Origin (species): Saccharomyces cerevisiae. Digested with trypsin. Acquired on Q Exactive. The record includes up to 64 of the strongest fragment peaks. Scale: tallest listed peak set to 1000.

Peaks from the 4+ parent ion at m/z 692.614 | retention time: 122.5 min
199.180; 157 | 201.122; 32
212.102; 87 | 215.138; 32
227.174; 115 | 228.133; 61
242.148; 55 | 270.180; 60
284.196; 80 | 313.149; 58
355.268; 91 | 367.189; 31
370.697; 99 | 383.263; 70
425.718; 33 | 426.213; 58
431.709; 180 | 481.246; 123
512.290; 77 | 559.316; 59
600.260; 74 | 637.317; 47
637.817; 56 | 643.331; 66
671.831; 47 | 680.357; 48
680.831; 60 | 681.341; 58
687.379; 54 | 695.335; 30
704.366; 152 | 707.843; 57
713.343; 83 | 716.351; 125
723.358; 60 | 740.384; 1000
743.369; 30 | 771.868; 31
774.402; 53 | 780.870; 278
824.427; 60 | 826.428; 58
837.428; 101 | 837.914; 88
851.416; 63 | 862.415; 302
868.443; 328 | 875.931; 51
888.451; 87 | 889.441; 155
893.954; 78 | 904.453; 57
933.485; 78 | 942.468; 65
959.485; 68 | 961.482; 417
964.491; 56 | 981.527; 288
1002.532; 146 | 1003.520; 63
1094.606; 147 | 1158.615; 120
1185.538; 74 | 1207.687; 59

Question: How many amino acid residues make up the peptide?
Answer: It contains 24 residues.

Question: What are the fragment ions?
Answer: y4 = 512.290 | y5 +M = 643.331 | y6 +P = 740.384 | y6^2 = 370.697 | y7 +Q = 868.443 | y8 +L = 981.527 | y9 +L = 1094.606 | y10 +L = 1207.687 | b6^2 = 367.189 | b7 +E = 862.415 | b7^2 = 431.709 | b8 +V = 961.482 | b8^2 = 481.246 | b11^2 +PNT = 637.317 | b12^2 +S = 680.831 | b13^2 +A = 716.351 | b14^2 +E = 780.870 | b16^2 +LL = 893.954 | y6-17 = 723.358 | y7-17 = 851.416 | y7-18^2 = 425.718 | y7-17^2 = 426.213 | y8-17 = 964.491 | b12-18^2 = 671.831 | b13-17^2 = 707.843 | b14-18^2 = 771.868 | a8 = 933.485 | internal LL-28 = 199.180 | internal IS = 201.122 | internal PN = 212.102 | internal LL = 227.174 | internal LQ = 242.148 | internal PNT = 313.149 | internal PNTSAE = 600.260 | b11^2 iso1 = 637.817

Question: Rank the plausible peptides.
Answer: HNRPEVEVPNTSAELLLQPMHISR
P(correct): 0.99
Close rivals: none

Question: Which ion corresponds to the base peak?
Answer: m/z 740.384 represents y6, namely the last 6 residues (PMHISR), charge 1+.

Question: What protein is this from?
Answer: Actin-related protein 2/3 complex subunit 4 (ARC19, P33204), residues 33 to 56.

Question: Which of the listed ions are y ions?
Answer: y4, y5, y6, y7, y8, y9 and y10.